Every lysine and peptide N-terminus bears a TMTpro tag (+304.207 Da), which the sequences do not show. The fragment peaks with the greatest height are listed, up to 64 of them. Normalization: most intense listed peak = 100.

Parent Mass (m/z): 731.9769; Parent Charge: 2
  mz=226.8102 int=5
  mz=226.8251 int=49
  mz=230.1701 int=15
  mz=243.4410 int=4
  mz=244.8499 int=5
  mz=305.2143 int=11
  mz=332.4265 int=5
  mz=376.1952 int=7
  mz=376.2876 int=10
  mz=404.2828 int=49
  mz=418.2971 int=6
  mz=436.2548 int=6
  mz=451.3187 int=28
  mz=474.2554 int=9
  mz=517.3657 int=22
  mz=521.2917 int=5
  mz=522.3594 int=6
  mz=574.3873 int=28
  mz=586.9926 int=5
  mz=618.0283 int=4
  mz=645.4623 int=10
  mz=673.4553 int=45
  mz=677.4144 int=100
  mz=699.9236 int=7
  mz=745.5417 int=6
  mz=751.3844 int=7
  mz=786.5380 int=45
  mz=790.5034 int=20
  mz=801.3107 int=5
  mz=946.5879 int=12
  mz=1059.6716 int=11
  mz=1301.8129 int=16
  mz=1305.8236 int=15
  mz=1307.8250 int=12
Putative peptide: VIGVLPEK
Est. probability: 99%
Next best: -
Mods: only the fixed ones | Molecular formula: C56[13C]14H121N11[15N]4O17 | Share of listed intensity explained: 66% | Protein match: Macrolide export ATP-binding/permease protein MacB (macB, Q6MPX9) | Residues: 430-437 | Observed mass: 1461.939 Da | Stretches of unproven order: P6-E7
Marked peaks:
305.2143  whole tag
376.2876  a1
404.2828  b1
451.3187  y1
517.3657  b2
574.3873  b3
645.4623  a4
673.4553  b4
677.4144  y3
786.5380  b5
790.5034  y4
946.5879  y6
1059.6716  y7

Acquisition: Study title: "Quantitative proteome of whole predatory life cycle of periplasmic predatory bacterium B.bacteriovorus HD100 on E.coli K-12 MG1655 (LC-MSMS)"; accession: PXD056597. Sample source (organism): Bdellovibrio bacteriovorus HD100. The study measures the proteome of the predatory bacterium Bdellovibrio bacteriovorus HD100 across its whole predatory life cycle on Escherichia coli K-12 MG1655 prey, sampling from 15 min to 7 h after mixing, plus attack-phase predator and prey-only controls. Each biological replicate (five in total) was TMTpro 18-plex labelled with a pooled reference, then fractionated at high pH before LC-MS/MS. Experimental condition: strain: HD100 and K-12 MG1655; material: cell pellet; genotype: wild type; medium: Ca/HEPES buffer. The proteins were cleaved with trypsin. Instrument used: Orbitrap Fusion Lumos.